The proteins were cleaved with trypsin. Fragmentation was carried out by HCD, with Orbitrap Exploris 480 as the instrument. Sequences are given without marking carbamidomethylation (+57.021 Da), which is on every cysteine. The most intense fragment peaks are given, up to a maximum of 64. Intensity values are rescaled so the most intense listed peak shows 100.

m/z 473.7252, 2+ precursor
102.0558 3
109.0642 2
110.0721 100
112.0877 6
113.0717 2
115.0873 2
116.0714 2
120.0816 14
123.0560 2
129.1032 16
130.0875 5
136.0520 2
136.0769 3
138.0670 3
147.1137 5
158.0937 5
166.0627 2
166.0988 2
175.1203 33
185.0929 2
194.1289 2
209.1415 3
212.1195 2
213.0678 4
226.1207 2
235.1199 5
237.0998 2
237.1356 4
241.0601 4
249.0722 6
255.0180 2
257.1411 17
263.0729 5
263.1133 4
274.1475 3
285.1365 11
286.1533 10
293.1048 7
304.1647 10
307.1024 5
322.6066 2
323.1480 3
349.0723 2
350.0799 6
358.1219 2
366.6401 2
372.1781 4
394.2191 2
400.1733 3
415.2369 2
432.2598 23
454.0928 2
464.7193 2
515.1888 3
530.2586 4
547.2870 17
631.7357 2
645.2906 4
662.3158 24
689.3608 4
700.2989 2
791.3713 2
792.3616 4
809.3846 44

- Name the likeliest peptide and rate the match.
  HFDDKER (99%)

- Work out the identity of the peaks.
  102.0558: E immonium, 110.0721: H immonium, 112.0877: R-NH3 immonium, 120.0816: F immonium, 158.0937: y1-NH3, 175.1203: y1, 257.1411: a2, 274.1475: y4++, 285.1365: b2, 286.1533: y2-H2O, 304.1647: y2, 323.1480: y5-NH3++, 415.2369: y3-NH3, 432.2598: y3, 464.7193: parent-H2O++, 515.1888: b4, 530.2586: y4-NH3, 547.2870: y4, 645.2906: y5-NH3, 662.3158: y5, 791.3713: y6-H2O, 792.3616: y6-NH3, 809.3846: y6

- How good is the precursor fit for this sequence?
  The error is +5.7 ppm, given a calculated m/z of 473.7225.

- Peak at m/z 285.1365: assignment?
  The ion b2 accounts for m/z 285.1365: the first 2 residues (HF), charge 1+.